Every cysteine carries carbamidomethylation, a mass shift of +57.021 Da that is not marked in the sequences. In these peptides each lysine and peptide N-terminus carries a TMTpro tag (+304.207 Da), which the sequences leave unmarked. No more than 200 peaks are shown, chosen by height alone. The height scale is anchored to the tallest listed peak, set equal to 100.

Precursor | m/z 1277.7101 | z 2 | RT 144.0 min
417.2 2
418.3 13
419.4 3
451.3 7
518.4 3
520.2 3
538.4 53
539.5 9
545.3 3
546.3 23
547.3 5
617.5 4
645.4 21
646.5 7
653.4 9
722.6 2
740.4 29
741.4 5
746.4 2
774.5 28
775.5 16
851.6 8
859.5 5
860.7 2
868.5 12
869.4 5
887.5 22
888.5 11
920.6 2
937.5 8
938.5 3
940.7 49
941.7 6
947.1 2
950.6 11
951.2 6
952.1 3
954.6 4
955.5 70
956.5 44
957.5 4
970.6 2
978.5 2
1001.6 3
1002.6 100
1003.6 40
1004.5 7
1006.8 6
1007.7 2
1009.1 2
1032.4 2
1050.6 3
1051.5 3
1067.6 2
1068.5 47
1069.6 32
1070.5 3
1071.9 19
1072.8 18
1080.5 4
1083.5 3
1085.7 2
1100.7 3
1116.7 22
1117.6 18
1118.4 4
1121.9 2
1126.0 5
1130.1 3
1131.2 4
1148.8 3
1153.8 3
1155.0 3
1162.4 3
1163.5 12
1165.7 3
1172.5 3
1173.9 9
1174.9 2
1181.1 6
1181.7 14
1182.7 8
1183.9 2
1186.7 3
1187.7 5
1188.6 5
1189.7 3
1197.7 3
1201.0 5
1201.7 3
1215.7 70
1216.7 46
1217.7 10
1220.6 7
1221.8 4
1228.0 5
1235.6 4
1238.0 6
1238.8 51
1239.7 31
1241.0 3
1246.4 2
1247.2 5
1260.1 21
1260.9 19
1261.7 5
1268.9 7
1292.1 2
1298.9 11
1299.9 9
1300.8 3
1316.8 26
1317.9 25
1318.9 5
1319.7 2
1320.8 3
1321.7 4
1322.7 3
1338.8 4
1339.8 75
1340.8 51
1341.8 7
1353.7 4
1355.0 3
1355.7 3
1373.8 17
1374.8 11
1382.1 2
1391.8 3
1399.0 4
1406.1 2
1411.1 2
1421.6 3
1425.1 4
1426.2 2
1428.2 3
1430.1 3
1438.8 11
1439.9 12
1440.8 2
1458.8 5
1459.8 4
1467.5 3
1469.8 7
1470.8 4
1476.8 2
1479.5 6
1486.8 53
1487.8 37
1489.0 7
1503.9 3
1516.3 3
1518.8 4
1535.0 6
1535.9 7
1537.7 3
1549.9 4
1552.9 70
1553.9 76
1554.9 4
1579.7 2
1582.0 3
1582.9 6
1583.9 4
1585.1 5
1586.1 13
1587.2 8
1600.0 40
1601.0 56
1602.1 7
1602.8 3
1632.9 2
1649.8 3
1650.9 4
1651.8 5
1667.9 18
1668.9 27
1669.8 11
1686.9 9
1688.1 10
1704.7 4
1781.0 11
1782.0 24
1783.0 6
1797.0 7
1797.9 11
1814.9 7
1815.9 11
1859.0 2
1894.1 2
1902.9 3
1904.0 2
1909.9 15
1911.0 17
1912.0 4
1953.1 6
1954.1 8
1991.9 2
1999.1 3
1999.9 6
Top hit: LQVELDNVTGLLSQSDSK
Chance of being right: 0.99
Modifications: only the fixed ones; Formula: C98[13C]14H190N24[15N]4O38; Matched intensity: 68%; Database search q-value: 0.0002; Source protein: Myosin-9 (MYH9, P35579); Order not shown by the fragments: none
What each peak is: y1 at 451.3 | y2 at 538.4 | y3 at 653.4 | y4 at 740.4 | y5 at 868.5 | y6 at 955.5 | y7 at 1068.5 | y8 at 1181.7 | y9 at 1238.8 | y10 at 1339.8 | y11 at 1438.8 | y12 at 1552.9 | y13 at 1667.9 | y14 at 1781.0 | y15 at 1909.9 | b1 at 418.3 | b2 at 546.3 | b3 at 645.4 | b4 at 774.5 | b5 at 887.5 | b6 at 1002.6 | b7 at 1116.7 | b8 at 1215.7 | b9 at 1316.8 | b10 at 1373.8 | b11 at 1486.8 | b12 at 1600.0 | b13 at 1686.9 | y6-H2O at 937.5 | y7-H2O at 1050.6 | y12-NH3 at 1535.9 | y13-NH3 at 1650.9 | b8-H2O at 1197.7 | b12-H2O at 1582.0 | b12-NH3 at 1582.9 | b13-H2O at 1668.9 | b14-H2O at 1797.0 | b14-NH3 at 1797.9 | b16-H2O at 1999.1 | a2 at 518.4 | a3 at 617.5 | a8 at 1187.7 | b1 M+1 at 419.4 | y2 M+1 at 539.5 | b2 M+1 at 547.3 | b3 M+1 at 646.5 | y4 M+1 at 741.4 | b4 M+1 at 775.5 | y5 M+1 at 869.4 | b5 M+1 at 888.5 | y6 M+1 at 956.5 | b6 M+1 at 1003.6 | y7 M+1 at 1069.6 | b7 M+1 at 1117.6 | y8 M+1 at 1182.7 | b8 M+1 at 1216.7 | y9 M+1 at 1239.7 | b9 M+1 at 1317.9 | y10 M+1 at 1340.8 | b10 M+1 at 1374.8 | y11 M+1 at 1439.9 | b11 M+1 at 1487.8 | y12 M+1 at 1553.9 | b12-NH3 M+1 at 1583.9 | y13-NH3 M+1 at 1651.8 | b13-H2O M+1 at 1669.8 | b13 M+1 at 1688.1 | y15 M+1 at 1911.0

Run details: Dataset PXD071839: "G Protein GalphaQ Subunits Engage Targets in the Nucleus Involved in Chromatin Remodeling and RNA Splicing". The origin of the sample is Homo sapiens. Conditions of this sample: strain: HEK293A; material: cells; extract: streptavidin pulldown of biotinylated proteins; multiplexed conditions: Galphaq(Q209L)-TurboID, Galphaq(wild type)-TurboID, TurboID-CaaX control. Protease: trypsin. Tandem mass spectra were obtained on Orbitrap Fusion by means of CID fragmentation. The fragment scans are low resolution (about ±0.5 m/z).